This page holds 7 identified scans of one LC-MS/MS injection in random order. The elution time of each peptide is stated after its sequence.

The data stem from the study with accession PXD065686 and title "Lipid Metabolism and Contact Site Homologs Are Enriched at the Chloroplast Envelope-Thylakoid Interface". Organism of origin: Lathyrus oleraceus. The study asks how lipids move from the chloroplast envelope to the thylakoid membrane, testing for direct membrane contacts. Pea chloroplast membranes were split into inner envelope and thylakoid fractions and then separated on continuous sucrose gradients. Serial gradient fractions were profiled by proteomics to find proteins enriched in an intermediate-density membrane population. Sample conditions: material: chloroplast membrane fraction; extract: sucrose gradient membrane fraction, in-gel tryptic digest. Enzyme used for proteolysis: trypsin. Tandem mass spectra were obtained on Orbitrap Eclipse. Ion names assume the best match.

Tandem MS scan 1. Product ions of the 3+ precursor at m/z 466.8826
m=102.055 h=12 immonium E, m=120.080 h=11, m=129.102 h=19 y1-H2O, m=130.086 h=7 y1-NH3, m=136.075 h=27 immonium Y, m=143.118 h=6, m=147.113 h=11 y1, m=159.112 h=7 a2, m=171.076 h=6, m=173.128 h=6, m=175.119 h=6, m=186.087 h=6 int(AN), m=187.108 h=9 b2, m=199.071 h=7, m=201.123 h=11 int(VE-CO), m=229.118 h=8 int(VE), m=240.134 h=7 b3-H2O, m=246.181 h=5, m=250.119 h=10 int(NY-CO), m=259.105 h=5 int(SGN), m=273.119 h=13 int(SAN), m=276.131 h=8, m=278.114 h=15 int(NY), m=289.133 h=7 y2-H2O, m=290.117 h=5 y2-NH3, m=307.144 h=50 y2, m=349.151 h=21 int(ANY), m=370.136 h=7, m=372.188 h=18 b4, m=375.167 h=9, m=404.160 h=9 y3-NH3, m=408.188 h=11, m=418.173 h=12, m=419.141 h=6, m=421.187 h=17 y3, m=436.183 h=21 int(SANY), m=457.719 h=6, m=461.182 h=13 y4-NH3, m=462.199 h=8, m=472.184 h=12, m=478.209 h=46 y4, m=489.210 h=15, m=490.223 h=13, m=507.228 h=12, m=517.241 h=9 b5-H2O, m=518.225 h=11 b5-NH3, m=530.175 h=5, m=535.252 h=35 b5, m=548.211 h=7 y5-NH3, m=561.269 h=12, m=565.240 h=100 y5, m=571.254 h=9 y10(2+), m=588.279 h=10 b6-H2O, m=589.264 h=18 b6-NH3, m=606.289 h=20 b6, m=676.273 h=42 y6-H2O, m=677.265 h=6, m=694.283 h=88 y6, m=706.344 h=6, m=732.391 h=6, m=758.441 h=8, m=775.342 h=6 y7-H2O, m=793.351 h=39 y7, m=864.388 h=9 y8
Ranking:
1. VSANYAVESGNC(cam)K [0.99]
Elution time: 21.0 minutes

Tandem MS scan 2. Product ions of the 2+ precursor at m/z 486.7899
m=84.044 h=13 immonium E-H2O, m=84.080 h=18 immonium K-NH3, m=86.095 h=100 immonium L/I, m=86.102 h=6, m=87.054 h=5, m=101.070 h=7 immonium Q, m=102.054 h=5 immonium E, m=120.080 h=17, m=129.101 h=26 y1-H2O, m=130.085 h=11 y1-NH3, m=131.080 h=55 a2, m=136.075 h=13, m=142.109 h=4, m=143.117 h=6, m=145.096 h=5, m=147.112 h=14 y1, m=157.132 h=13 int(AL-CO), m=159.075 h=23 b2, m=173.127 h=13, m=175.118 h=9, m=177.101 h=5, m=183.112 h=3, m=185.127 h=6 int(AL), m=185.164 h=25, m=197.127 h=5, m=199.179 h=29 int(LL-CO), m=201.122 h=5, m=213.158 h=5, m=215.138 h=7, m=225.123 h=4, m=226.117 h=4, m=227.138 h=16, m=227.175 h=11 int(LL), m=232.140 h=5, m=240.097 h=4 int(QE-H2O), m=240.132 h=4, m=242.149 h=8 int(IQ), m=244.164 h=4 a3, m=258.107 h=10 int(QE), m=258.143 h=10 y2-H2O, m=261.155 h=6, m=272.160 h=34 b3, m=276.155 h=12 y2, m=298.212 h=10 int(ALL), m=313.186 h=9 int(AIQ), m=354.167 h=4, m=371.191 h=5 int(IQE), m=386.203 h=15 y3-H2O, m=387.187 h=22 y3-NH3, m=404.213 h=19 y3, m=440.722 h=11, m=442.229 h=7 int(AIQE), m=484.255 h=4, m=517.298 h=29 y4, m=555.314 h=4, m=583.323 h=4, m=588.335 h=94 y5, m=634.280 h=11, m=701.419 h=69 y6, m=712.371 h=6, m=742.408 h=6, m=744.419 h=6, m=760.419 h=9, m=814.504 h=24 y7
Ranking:
1. SALLAIQEK [0.99]
Elution time: 44.8 minutes

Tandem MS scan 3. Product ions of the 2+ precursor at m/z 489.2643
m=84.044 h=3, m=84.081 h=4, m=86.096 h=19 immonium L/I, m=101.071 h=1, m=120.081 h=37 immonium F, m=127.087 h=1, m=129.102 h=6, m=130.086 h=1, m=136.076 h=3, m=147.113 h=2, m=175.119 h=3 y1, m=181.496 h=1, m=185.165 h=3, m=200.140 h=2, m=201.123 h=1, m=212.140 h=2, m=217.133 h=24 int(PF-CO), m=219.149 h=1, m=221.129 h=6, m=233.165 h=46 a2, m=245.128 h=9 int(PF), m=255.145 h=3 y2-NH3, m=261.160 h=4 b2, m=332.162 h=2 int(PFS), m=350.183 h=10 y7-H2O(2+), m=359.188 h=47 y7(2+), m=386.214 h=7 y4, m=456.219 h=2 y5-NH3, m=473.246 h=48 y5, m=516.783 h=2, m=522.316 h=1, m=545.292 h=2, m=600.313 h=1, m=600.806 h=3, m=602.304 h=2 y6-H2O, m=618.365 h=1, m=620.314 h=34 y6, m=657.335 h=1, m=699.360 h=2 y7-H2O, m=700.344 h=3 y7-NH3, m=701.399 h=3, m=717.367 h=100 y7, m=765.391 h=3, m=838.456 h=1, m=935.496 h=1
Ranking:
1. FIPFSGGPR [0.99]
Elution time: 55.3 minutes

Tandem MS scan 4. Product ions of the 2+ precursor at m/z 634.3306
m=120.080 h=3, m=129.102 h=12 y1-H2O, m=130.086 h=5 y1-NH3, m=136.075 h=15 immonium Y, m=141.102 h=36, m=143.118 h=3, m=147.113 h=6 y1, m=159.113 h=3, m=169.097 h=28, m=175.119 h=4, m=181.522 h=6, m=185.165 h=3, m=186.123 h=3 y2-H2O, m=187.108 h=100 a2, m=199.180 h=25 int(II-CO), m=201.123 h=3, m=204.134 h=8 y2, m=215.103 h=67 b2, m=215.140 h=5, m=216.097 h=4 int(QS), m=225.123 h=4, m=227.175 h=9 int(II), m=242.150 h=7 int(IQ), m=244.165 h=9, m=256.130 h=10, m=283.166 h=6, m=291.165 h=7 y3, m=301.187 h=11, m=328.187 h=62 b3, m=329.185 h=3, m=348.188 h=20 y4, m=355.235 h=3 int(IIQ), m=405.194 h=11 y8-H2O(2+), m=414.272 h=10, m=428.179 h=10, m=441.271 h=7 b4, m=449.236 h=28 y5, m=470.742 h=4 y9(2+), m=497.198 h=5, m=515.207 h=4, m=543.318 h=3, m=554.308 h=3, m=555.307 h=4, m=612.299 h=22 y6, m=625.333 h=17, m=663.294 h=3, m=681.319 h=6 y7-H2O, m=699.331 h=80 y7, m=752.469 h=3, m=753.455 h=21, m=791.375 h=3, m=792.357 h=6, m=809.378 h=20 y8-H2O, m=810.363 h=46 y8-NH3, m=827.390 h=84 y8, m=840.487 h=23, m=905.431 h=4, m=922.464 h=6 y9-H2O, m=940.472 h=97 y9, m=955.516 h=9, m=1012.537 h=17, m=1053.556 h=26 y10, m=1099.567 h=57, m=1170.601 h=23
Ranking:
1. DVIIQSYTGSGK [0.99]
Elution time: 47.0 minutes

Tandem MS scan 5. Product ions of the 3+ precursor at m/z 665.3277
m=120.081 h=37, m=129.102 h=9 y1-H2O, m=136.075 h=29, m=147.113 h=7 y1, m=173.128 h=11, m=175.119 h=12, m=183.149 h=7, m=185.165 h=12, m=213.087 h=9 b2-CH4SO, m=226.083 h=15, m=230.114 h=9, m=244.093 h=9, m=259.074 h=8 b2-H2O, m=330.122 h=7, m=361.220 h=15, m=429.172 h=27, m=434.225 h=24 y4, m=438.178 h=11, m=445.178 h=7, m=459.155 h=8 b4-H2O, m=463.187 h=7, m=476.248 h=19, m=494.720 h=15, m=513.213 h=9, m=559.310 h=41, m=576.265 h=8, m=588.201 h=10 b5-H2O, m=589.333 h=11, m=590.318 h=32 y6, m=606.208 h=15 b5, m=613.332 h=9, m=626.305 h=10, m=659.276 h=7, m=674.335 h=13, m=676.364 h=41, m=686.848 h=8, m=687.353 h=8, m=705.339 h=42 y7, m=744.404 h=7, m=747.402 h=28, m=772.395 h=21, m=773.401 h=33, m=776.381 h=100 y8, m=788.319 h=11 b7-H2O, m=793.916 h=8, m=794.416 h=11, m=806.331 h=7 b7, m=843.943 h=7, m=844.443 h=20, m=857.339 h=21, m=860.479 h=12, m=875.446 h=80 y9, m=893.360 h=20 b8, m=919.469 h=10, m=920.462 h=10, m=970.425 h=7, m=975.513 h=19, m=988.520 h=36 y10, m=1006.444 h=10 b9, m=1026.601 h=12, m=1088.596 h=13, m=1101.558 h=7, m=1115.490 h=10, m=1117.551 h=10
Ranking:
1. EM(ox)AEEVTSILVADGVSAEK [0.99]
Likely co-fragmented peptide: ENYTIM(ox)HLDLASLDSVR, 3+, precursor 665.00. Ions: y1 at 175.119, b2 at 244.093, y3 at 361.220, y4 at 476.248, y5 at 589.333, y6 at 676.364, y7 at 747.402, y9 at 975.513, y10 at 1088.596
Elution time: 81.0 minutes

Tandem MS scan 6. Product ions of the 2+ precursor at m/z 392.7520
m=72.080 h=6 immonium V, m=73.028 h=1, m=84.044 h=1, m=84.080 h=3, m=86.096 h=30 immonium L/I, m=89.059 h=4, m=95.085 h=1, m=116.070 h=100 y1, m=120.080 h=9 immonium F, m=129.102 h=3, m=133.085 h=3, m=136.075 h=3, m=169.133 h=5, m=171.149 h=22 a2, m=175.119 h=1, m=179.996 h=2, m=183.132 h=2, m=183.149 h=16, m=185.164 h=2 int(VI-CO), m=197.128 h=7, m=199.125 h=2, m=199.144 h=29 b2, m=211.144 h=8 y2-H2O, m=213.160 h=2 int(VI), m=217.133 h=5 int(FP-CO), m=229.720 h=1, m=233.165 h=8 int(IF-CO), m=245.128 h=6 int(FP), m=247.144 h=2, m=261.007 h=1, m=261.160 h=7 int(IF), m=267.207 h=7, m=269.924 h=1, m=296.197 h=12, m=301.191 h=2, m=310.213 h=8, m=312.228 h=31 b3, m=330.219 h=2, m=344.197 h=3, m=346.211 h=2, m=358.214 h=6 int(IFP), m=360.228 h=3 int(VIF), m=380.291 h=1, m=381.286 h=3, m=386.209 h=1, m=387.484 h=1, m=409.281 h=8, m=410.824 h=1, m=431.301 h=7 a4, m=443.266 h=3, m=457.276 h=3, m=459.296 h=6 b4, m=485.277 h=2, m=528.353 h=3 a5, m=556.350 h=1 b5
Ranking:
1. VVIFPIP [0.95]
Elution time: 102.8 minutes

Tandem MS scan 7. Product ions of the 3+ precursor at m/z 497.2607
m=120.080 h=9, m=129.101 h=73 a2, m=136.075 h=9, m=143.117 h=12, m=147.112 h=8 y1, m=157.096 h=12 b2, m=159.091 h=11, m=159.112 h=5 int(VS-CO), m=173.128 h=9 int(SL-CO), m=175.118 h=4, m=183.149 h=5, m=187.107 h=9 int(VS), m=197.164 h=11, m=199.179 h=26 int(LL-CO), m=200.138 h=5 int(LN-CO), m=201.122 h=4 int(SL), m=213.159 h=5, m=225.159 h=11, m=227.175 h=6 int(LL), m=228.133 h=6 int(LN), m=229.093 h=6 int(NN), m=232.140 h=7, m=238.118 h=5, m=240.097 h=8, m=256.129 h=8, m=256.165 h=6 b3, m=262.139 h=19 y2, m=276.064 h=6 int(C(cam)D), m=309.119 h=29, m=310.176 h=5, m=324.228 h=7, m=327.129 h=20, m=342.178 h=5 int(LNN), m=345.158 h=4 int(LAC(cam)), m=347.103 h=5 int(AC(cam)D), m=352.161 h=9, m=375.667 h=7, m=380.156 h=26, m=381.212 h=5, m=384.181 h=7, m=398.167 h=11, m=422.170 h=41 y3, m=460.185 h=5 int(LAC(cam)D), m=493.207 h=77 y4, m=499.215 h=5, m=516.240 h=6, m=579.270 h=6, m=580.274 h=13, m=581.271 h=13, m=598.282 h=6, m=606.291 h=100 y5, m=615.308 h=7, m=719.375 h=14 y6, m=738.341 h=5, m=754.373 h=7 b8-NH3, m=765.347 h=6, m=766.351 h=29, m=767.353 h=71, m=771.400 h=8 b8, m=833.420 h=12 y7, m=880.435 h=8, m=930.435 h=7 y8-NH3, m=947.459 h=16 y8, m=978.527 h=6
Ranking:
1. GVVSSLNNLLAC(cam)DK [0.99]
Elution time: 79.5 minutes